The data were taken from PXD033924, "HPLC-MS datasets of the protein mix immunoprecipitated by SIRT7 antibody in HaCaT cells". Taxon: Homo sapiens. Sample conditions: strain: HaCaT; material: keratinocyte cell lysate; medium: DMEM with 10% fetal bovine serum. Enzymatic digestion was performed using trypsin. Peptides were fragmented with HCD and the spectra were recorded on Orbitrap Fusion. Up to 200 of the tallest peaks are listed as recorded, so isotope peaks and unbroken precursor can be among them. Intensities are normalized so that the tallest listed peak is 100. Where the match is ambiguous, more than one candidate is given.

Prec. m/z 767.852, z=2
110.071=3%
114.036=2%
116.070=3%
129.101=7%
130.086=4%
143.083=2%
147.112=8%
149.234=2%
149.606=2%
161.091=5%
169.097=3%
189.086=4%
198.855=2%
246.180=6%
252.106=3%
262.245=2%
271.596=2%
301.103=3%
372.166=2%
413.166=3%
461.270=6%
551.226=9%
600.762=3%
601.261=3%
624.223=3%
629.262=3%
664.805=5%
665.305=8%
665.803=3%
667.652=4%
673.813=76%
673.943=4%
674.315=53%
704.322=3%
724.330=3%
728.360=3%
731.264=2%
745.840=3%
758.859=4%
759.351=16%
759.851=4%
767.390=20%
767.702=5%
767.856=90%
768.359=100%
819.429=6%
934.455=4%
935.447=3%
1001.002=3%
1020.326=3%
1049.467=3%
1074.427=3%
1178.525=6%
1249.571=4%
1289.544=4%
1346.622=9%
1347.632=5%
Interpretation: STPAEDDSRDSQVK (99%)
Elemental formula: C60H99N19O28
Intensity explained: 42%
Cleavages seen: 9 of 13
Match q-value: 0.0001
Observed mass: 1533.689 Da
Fragment annotation: y(1)-H2O = 129.101; y(1)-NH3 = 130.086; y(1) = 147.112; a(2) = 161.091; int(PA) = 169.097; b(2) = 189.086; y(2) = 246.180; int(PAED) = 413.166; y(4) = 461.270; y(12)-H2O^2+ = 664.805; y(12)-NH3^2+ = 665.305; y(12)-NH3^2+ iso1 = 665.803; y(12)^2+ = 673.813; y(12)^2+ iso1 = 674.315; y(13)^2+ = 724.330; y(7) = 819.429; y(8) = 934.455; b(10) = 1074.427; y(10) = 1178.525; y(11) = 1249.571; y(12) = 1346.622; y(12) iso1 = 1347.632